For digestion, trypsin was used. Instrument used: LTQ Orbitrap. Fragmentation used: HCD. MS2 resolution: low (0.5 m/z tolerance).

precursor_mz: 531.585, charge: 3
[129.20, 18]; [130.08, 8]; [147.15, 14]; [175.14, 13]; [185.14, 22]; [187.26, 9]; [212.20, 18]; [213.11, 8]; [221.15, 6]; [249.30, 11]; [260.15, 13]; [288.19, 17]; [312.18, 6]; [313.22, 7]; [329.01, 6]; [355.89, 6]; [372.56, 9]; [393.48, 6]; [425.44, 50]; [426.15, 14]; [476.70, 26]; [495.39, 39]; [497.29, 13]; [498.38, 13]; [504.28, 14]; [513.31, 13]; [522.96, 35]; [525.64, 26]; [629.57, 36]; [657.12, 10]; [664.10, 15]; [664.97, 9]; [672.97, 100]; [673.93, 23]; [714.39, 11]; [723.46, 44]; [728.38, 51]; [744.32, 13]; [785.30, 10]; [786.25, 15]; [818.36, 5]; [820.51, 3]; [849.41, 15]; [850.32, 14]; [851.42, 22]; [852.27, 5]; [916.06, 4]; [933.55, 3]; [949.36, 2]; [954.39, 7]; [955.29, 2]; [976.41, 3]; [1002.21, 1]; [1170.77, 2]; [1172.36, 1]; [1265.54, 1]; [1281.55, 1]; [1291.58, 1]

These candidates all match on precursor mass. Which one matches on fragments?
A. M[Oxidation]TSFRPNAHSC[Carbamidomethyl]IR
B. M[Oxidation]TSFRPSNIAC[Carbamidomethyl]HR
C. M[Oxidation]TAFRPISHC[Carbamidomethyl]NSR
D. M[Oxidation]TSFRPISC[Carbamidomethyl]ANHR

The answer is D.

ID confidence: almost certain
Annotated peaks: 672.97 (y11++), 425.44 (b7++), 723.46 (y12++), 629.57 (y10++), 525.64 (prec-H2O+++), 849.41 (b7+), 426.15 (y3+), 175.14 (y1+), 497.29 (y4+), 744.32 (y6+), 249.30 (y4++ or b2+), 714.39 (y12-H2O++), 657.12 (y5+), 372.56 (y6++), 954.39 (y8+), 221.15 (a2+), 312.18 (y2+), 329.01 (y5++), 955.29 (y8+ iso1), 1281.55 (b11+)